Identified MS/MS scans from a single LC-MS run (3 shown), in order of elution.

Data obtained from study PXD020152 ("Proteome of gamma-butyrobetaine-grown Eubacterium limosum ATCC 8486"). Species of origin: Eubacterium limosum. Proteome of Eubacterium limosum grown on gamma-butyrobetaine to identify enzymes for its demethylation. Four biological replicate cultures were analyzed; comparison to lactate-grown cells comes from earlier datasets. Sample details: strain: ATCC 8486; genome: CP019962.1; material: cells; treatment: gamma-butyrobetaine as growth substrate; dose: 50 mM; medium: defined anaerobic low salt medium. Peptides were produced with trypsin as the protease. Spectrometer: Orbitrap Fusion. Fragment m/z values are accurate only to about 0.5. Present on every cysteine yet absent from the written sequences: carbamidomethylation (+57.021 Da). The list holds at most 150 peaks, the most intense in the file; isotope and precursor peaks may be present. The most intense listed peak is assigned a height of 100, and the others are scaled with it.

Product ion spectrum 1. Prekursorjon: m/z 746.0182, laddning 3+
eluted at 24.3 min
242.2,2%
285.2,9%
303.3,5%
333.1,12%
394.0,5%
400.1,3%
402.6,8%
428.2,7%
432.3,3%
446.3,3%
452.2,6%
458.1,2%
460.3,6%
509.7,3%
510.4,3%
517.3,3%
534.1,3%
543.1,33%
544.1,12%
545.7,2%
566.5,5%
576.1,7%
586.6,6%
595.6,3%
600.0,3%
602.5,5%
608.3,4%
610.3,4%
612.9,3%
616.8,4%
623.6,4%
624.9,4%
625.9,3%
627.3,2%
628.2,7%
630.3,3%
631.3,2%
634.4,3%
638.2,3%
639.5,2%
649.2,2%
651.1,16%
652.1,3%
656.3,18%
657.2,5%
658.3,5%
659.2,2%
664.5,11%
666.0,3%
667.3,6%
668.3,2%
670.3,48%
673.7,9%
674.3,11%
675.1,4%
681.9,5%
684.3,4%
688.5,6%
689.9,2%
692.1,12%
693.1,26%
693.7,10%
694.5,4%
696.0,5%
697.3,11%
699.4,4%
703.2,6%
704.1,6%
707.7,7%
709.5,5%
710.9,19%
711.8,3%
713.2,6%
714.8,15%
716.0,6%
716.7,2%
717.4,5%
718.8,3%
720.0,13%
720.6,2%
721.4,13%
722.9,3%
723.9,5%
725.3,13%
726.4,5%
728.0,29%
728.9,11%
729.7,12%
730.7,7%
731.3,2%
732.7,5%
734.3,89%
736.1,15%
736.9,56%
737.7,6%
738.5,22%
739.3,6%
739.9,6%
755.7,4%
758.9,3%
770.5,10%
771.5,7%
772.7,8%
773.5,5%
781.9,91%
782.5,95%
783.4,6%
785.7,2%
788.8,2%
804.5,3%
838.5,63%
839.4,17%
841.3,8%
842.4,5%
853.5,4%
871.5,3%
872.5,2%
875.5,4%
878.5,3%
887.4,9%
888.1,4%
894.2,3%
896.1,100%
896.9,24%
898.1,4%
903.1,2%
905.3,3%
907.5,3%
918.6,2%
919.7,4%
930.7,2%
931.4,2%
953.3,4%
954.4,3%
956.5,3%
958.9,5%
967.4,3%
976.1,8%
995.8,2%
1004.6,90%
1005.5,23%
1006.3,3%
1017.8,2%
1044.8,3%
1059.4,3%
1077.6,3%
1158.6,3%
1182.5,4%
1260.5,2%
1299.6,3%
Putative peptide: EVGCDLSENTIVDEKDEKR [99%]
Chemical formula: C90H150N26O38S
Matched intensity: 29%
Neutral mass: 2235.033 Da
Annotated peaks:
- 285.2: y2-H2O
- 303.3: y2
- 432.3: y3
- 446.3: b4
- 543.1: b5-H2O
- 544.1: b5-H2O isotope
- 656.3: b6-H2O
- 657.2: b6-H2O isotope
- 670.3: y17+++
- 673.7: y11++
- 674.3: b6
- 675.1: b6 isotope
- 738.5: y12++
- 838.5: y14++
- 896.1: y15++
- 1004.6: y17++

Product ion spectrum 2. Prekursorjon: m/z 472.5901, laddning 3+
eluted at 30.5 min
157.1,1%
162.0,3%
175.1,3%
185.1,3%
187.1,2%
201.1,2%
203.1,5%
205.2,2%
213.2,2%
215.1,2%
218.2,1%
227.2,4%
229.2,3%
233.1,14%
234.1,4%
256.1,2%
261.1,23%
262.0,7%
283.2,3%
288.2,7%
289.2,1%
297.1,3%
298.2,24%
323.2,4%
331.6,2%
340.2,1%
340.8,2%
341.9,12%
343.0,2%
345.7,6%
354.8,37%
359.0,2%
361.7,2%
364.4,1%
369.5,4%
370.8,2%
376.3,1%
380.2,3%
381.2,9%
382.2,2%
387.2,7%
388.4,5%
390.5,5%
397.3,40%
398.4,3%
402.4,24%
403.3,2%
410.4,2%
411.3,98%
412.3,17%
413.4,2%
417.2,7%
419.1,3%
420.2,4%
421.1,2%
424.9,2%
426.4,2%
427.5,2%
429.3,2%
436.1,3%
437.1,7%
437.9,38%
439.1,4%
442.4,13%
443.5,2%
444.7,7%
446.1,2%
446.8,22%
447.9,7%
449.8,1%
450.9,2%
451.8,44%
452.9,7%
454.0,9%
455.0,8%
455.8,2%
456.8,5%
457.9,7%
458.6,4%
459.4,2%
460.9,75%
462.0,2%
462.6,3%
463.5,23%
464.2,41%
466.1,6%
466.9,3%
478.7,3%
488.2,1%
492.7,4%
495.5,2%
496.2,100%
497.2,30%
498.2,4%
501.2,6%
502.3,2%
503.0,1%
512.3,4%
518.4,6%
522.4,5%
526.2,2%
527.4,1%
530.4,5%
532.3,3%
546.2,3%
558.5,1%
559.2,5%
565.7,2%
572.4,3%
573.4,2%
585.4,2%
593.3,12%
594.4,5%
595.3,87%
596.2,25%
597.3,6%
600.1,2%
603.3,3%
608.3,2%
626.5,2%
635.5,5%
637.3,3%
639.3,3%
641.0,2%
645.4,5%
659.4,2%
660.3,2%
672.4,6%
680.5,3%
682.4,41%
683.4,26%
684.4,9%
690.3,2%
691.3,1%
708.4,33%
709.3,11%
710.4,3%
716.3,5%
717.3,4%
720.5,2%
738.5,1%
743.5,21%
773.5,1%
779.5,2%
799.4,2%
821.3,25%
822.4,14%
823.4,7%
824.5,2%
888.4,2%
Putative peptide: TVHALADLVDYAK [99%]
Chemical formula: C64H102N16O20
Matched intensity: 47%
Taxon: Eubacterium limosum
Neutral mass: 1414.748 Da
Annotated peaks:
- 298.2: y5++
- 354.8: y6++ or b7++
- 381.2: y3
- 382.2: y3 isotope
- 402.4: b8-H2O++
- 411.3: b8++
- 451.8: b9-H2O++
- 460.9: b9++
- 496.2: y4
- 497.2: y4 isotope
- 522.4: b5
- 593.3: b6
- 594.4: b6 isotope
- 595.3: y5
- 596.2: y5 isotope
- 708.4: y6 or b7
- 821.3: b8
- 822.4: b8 isotope

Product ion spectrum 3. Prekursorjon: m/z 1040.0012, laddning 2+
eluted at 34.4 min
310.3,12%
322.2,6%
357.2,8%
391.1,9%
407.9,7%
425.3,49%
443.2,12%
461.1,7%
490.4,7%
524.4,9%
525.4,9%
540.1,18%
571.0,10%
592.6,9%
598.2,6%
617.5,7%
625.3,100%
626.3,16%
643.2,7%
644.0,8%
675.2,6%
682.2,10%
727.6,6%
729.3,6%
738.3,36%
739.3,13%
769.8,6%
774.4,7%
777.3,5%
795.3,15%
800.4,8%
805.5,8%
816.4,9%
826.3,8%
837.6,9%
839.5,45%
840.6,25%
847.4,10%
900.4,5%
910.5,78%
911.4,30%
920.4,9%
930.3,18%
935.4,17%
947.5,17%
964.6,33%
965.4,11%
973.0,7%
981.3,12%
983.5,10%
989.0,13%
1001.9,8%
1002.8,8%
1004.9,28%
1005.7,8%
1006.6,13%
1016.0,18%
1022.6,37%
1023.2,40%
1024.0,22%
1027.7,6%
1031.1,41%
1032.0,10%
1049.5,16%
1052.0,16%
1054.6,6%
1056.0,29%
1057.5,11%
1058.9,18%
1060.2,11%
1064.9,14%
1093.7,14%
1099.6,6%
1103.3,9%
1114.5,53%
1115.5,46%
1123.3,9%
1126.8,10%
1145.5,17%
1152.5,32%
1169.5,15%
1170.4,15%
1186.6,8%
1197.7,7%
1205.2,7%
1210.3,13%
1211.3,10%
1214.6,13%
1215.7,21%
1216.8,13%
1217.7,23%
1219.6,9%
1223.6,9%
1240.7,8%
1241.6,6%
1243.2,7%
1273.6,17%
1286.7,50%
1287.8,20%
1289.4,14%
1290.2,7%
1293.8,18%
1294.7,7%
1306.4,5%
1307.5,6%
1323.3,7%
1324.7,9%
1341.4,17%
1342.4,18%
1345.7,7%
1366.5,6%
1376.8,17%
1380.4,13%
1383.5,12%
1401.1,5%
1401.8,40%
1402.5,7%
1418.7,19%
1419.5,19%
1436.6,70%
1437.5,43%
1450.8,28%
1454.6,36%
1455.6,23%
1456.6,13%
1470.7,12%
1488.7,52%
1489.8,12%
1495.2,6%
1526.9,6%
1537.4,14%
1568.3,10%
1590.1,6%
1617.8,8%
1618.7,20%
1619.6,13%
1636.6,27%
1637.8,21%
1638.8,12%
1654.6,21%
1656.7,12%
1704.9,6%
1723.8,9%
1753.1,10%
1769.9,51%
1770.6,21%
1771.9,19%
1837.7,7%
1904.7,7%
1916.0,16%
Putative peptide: IQDSFSDATGFATITVDYK [99%]
Chemical formula: C93H139N21O33
Matched intensity: 43%
Neutral mass: 2077.988 Da
Annotated peaks:
- 310.3: y2
- 357.2: b3
- 425.3: y3
- 524.4: y4
- 625.3: y5
- 626.3: y5 isotope
- 644.0: y12++
- 738.3: y6
- 739.3: y6 isotope
- 839.5: y7
- 840.6: y7 isotope
- 847.4: b8-NH3
- 910.5: y8
- 911.4: y8 isotope
- 983.5: y18++
- 1022.6: b10
- 1031.1: precursor-H2O++
- 1057.5: y9
- 1114.5: y10
- 1115.5: y10 isotope
- 1152.5: b11-NH3
- 1169.5: b11
- 1197.7: y11-H2O
- 1215.7: y11
- 1216.8: y11 isotope
- 1223.6: b12-NH3
- 1240.7: b12
- 1241.6: b12 isotope
- 1286.7: y12
- 1287.8: y12 isotope
- 1401.8: y13
- 1454.6: b14
- 1455.6: b14 isotope
- 1470.7: y14-H2O
- 1488.7: y14
- 1489.8: y14 isotope
- 1617.8: y15-H2O
- 1704.9: y16-H2O
- 1769.9: b17
- 1837.7: y17